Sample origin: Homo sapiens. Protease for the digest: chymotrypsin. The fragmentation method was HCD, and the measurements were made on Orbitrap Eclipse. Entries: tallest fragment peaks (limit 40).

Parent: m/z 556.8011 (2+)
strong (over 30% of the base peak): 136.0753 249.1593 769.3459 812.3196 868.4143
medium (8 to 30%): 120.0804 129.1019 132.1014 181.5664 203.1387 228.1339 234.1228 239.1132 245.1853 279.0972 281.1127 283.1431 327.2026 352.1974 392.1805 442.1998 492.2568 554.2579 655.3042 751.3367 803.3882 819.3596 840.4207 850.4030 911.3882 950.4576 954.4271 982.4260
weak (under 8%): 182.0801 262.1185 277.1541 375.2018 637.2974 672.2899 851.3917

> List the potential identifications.
THISDTNVIL (confident, 99%)

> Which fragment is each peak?
132.1014 (y1); 245.1853 (y2); 239.1132 (b2); 352.1974 (b3); 554.2579 (b5); 655.3042 (b6); 769.3459 (b7); 868.4143 (b8); 637.2974 (b6-H2O); 751.3367 (b7-H2O); 850.4030 (b8-H2O); 851.3917 (b8-NH3); 840.4207 (a8); 327.2026 (int NVI)

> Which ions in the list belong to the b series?
b2, b3, b5, b6, b7 and b8.